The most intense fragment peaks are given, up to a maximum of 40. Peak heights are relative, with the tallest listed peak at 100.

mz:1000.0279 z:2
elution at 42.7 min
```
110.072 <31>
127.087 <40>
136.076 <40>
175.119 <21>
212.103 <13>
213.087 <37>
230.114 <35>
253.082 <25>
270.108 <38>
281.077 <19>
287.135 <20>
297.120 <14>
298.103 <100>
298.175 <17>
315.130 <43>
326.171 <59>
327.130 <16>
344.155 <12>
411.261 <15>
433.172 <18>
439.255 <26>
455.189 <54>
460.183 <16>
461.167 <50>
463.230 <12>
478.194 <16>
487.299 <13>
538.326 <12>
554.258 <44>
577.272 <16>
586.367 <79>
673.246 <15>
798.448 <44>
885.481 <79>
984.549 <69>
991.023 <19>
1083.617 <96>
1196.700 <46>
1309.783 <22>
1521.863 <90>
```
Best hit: QE[+57.0215]YPDLIVVSPDVGGVVR [65%]; [+57.0215]-QEYPDLIVVSPDVGGVVR [5%]
The peaks do not settle the modification site.
Neutral mass: 1998.041 Da
Annotation (first sequence): {"b2-NH3": 298.10, "y11": 1083.62, "y15": 1521.86, "y6": 586.37, "y9": 885.48, "y10": 984.55, "int(PDL)": 326.17, "b3-NH3": 461.17, "y12": 1196.70, "y8": 798.45, "b2": 315.13, "imm(Y)": 136.08, "int(PD)": 213.09, "int(PDLI)": 439.26, "y13": 1309.78, "y1": 175.12, "a2": 287.14, "precursor-H2O²⁺": 991.02, "b3": 478.19, "b3-H2O": 460.18, "b5-NH3": 673.25, "b2-H2O": 297.12, "y5": 487.30, "int(PDLIV)": 538.33}

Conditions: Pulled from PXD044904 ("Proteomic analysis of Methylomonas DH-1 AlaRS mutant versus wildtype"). The sample analysed here came from Methylomonas sp. Cell lysate proteins (100 µg) in TEAB reduced with DTT, alkylated with IAA, trypsin-digested, desalted on Oasis HLB; nanoLC on PepMap C18 50 cm, 130 min gradient; Q Exactive Plus positive mode, data-dependent top 12. The enzyme used for digestion was trypsin. Instrument: Q Exactive Plus, HCD.